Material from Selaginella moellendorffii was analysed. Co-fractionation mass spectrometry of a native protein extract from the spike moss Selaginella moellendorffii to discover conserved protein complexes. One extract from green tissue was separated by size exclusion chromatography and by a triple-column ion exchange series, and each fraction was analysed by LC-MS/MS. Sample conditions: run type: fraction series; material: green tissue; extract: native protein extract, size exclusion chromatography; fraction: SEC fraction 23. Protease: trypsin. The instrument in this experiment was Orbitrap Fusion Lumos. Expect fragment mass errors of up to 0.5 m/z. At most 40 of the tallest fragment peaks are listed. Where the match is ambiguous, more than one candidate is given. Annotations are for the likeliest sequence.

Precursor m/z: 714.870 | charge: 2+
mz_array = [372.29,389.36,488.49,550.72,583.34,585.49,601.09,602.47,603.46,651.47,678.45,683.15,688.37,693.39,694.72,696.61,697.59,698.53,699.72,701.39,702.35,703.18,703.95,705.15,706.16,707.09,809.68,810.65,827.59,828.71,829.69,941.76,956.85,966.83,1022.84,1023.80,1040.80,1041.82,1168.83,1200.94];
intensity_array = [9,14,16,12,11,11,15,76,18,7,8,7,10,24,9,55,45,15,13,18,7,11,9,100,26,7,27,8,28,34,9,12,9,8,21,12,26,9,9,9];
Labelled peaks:
y3: 389.36
y4: 488.49
y5: 602.47
y7: 828.71
y8: 956.85
y10: 1200.94
y10^2: 601.09
b7: 827.59
b8: 941.76
b9: 1040.80
b10: 1168.83
y3-NH3: 372.29
y5-NH3: 585.49
b5-H2O: 583.34
y5 iso1: 603.46
y7 iso1: 829.69
b9 iso1: 1041.82
Top candidate: EVDEQLINVQNK
Estimated confidence: moderate, 65%
Alternative assignments: EVDEQILNVQNK (very weak, 30%)
These differ only by I and L, which have the same mass.